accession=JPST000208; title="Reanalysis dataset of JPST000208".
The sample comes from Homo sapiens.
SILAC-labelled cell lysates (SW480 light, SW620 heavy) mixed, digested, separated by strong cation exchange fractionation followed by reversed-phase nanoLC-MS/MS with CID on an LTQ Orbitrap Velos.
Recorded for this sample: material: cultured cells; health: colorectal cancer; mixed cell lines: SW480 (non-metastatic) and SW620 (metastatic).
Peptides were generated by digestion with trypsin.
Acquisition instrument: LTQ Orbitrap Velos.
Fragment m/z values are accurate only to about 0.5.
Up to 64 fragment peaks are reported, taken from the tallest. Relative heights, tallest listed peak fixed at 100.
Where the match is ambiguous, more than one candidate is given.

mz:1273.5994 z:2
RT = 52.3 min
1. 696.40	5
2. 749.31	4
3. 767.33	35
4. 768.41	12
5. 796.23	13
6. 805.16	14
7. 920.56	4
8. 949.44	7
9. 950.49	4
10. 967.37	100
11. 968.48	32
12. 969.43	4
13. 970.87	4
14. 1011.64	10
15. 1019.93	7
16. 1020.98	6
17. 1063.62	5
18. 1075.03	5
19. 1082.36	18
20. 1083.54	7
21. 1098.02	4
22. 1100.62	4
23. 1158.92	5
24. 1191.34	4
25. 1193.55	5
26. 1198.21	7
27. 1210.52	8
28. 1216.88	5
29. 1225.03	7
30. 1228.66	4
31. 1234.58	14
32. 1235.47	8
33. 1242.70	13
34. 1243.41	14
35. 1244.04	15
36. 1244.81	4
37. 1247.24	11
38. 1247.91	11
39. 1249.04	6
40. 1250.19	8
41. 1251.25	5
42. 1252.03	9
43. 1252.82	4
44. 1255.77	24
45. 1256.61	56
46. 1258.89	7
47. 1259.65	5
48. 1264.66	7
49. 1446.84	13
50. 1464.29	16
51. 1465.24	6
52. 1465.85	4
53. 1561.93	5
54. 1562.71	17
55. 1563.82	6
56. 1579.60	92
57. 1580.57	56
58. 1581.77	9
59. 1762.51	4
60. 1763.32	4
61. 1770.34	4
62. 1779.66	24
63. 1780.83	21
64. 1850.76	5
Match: SQYEVMAEQNRKDAEAWFTSR [strong]
Modifications: none
Calculated monoisotopic mass: 2545.1656 Da
Precursor mass error: +7.3 ppm
Bond coverage: 7 of 20
Protein match: Keratin, type I cytoskeletal 19 (KRT19, P08727)
Residues: 254-274
Peak labels: y8 967.37 | b13 1579.60 | b13 iso1 1580.57 | y6 767.33 | y8 iso1 968.48 | b15 1779.66 | b15 iso1 1780.83 | y9 1082.36 | b13-NH3 1562.71 | y13 2+ 805.16 | y6 iso1 768.41 | y10 1210.52 | p-H2O 2+ 1264.66 | y17 2+ 1019.93 | y9 iso1 1083.54 | y8-H2O 949.44 | b13-NH3 iso1 1563.82 | b16 1850.76 | y10-NH3 1193.55 | y6-H2O 749.31 | y8-H2O iso1 950.49